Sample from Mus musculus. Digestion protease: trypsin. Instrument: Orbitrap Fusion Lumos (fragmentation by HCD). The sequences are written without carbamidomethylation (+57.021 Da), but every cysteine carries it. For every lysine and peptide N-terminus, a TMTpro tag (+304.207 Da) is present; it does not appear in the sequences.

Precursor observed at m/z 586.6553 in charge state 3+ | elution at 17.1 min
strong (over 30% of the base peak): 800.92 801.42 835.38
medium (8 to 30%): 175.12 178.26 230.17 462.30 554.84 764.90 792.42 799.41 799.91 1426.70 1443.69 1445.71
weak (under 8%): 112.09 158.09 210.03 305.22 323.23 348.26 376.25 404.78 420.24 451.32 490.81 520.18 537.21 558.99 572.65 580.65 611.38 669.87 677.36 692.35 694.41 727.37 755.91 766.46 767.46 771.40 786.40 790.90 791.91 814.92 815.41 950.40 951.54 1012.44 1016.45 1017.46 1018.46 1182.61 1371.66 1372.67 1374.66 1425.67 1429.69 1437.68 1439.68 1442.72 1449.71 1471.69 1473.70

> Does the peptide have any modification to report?
Nope.

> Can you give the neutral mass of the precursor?
A neutral mass of 1756.944 Da follows from (m/z − 1.00728) × 3.

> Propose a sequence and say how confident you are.
AKDGQICSDR, probability 99%

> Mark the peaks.
835.38 = y7, 175.12 = y1, 792.42 = b9++, 462.30 = b3++, 554.84 = b5++, 611.38 = b6++, 305.22 = tag ion, 537.21 = y4, 158.09 = y1-NH3, 376.25 = b1, 580.65 = prec-H2O+++, 490.81 = b4++, 348.26 = a1, 112.09 = Imm-R-NH3, 950.40 = y8, 404.78 = b2++, 520.18 = y4-NH3

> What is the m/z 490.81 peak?
You are looking at b4++ at m/z 490.81, which corresponds to the first 4 residues (AKDG), charge 2+.

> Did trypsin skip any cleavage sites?
Yes, 1: after K2.

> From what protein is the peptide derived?
Integrin beta-5 (Itgb5, O70309), residues 596 to 605.